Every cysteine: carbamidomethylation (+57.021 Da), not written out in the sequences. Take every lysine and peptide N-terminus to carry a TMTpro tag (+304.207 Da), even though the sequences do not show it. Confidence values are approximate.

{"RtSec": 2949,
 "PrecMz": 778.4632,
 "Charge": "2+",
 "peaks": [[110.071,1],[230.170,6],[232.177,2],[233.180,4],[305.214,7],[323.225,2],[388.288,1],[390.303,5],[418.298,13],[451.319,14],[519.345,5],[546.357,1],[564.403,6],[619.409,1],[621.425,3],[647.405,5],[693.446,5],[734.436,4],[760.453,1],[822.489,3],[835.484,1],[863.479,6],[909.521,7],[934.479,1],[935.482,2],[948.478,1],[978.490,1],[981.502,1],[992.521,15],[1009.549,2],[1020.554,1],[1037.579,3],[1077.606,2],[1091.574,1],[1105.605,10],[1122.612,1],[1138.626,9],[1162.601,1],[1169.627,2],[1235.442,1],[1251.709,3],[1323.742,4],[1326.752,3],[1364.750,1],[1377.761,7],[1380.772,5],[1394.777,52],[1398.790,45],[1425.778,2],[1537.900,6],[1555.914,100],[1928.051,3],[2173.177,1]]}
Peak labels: 305.214 (cleaved tag), 390.303 (a1), 418.298 (b1), 451.319 (y1), 519.345 (b2), 564.403 (y2), 619.409 (a3), 647.405 (b3), 693.446 (y3), 734.436 (b4), 822.489 (y4), 835.484 (a5), 863.479 (b5), 909.521 (y5), 992.521 (b6), 1020.554 (y6-NH3), 1037.579 (y6), 1077.606 (a7), 1105.605 (b7), 1138.626 (y7), 1555.914 (precursor)
Interpretation: LTQSEEIK
Conf.: almost certain, 99%
Monoisotopic mass: 1554.9114 Da
Mass error: +0.3 ppm
Share of listed intensity explained: 57%
Bonds covered: 7 of 7
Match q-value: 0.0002
Measured neutral mass: 1554.912 Da
Order taken from the database: none

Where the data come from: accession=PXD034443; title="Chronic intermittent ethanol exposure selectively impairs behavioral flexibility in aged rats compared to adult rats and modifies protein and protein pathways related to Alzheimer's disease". Organism: Rattus norvegicus. Sample details: material: hippocampus; time: aged (70 weeks old at start); tmt mix: ethanol gavage and water gavage rats; fraction: 24. Digested with trypsin. Instrument for these spectra: Q Exactive HF.